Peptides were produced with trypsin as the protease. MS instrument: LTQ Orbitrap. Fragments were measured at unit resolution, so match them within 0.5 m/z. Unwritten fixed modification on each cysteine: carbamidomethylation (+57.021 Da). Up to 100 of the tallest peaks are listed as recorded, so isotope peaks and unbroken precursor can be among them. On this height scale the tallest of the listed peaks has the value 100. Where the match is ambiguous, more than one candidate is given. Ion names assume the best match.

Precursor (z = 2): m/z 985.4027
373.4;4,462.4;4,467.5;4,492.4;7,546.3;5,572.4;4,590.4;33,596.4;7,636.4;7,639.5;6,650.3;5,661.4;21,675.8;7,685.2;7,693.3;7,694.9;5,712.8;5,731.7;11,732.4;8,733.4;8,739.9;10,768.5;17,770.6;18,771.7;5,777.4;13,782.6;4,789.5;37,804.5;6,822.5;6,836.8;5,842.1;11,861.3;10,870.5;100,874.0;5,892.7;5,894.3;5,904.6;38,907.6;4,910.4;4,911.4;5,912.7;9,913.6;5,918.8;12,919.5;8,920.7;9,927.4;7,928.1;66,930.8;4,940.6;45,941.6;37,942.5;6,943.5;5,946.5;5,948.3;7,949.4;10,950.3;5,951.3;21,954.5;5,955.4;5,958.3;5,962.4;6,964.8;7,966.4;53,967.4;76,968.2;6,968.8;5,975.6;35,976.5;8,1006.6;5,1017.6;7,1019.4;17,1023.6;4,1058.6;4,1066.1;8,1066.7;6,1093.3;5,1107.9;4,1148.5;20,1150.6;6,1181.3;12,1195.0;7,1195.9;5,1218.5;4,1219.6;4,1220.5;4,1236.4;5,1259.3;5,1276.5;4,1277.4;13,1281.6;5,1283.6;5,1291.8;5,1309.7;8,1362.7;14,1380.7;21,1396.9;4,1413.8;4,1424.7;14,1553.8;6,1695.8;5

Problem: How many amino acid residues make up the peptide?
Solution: Peptide length = 18 residues.

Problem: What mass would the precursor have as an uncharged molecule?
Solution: In daltons, 1968.791, from (m/z − 1.00728) × 2.

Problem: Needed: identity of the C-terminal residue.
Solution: It is lysine (K).

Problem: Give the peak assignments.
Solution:
590.4 → y6
661.4 → y7
789.5 → y8
904.6 → y9
1019.4 → y10
1148.5 → y11
1277.4 → y12
1424.7 → y13
1553.8 → y14
777.4 → y14^2
842.1 → y15^2
870.5 → y16^2
928.1 → y17^2
546.3 → b5
693.3 → b6
822.5 → b7
951.3 → b8
1181.3 → b10
1309.7 → b11
1380.7 → b12
1695.8 → b15
912.7 → b17^2
572.4 → y6-18
768.5 → y14-18^2
804.5 → b7-18
1362.7 → b12-18

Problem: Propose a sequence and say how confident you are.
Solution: DDGEEFEEDDKAPSMGAK
Estimated confidence: firm
Alternatives: nothing close

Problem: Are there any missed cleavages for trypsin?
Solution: 1 (after K11).

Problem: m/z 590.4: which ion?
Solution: m/z: 590.4 | Ion: y6 | Description: the last 6 residues (PSMGAK), charge 1+

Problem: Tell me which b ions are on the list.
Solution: b5, b6, b7, b8, b10, b11, b12, b15 and b17.

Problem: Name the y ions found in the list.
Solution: y6, y7, y8, y9, y10, y11, y12, y13, y14, y15, y16 and y17.